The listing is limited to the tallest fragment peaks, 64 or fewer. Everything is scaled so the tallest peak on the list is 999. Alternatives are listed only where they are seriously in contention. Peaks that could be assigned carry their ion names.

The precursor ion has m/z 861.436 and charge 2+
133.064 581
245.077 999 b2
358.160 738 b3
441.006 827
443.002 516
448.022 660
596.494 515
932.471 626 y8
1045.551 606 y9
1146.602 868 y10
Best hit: DEIFATINEAETLQK [90%]
Mods: none; Chemical formula: C75H120N18O28; Share of listed intensity explained: 55%; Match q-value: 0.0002; Protein match: Deadenylation-dependent mRNA-decapping factor PAT1 (PAT1, P25644); Location: 729-743; Measured neutral mass: 1720.857 Da; Order not fixed by the main ion series: D1-E2, F4-A5, N8-K15

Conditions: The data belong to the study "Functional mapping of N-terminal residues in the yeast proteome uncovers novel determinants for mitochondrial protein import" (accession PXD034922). Taxon: Saccharomyces cerevisiae. Experimental condition: strain: BY4741; material: cells; genotype: MAK3-protein A tagged; treatment: bait Mak3p (NatC); extract: IgG affinity purification of translating ribosomes (sel-TRAP). The proteins were cleaved with trypsin. Mass spectrometer Q Exactive, fragmentation HCD.